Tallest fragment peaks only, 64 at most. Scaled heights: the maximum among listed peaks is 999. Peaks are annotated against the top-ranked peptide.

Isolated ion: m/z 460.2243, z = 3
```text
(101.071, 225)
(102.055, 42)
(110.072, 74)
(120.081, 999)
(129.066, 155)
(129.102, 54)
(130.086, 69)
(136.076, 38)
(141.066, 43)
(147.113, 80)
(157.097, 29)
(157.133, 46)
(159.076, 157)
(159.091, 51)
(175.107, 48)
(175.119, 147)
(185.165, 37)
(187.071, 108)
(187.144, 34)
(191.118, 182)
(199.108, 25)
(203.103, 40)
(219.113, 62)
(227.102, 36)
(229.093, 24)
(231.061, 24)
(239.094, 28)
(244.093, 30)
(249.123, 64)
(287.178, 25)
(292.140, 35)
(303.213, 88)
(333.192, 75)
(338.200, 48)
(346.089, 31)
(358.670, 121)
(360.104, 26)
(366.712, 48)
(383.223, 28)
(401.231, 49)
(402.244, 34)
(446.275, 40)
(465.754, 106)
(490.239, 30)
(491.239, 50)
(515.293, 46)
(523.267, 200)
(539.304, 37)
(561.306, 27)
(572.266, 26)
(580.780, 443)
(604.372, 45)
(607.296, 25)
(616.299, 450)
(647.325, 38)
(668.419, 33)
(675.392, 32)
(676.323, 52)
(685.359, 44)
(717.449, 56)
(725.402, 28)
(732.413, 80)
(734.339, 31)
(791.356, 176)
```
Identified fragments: 175.119 y1, 287.178 y4²⁺, 401.231 y6²⁺, 465.754 y7²⁺, 523.267 y8²⁺, 580.780 y9²⁺, 616.299 y10²⁺, 219.113 b2, 685.359 y5-NH3, 572.266 y9-NH3²⁺, 607.296 y10-H2O²⁺, 191.118 a2, 159.076 int AD-CO, 187.071 int AD, 231.061 int DD, 360.104 int DDE, 102.055 E immonium, 120.081 F immonium
Matches:
1. FADDEVEELRR, probability 0.99
Monoisotopic mass: 1377.6525 Da; Backbone bonds with an ion: 7 of 10; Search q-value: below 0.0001; From protein: DNA polymerase III subunit alpha (Pden_1762, A1B2W5); Precursor neutral mass: 1377.651 Da; Order not fixed by the main ion series: V6-E7, E8-R10

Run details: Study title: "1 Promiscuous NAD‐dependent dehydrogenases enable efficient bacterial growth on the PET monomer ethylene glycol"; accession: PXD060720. Source organism: Paracoccus denitrificans SD1. The study asks which enzymes let Paracoccus denitrificans grow on the PET monomer ethylene glycol. Label-free whole-cell proteomics compared cells grown on ethylene glycol with cells grown on glyoxylate, and also profiled laboratory-evolved strains grown on ethylene glycol. The sample: material: cells. Proteolysis was carried out with trypsin. Acquisition: HCD on Orbitrap Exploris 480.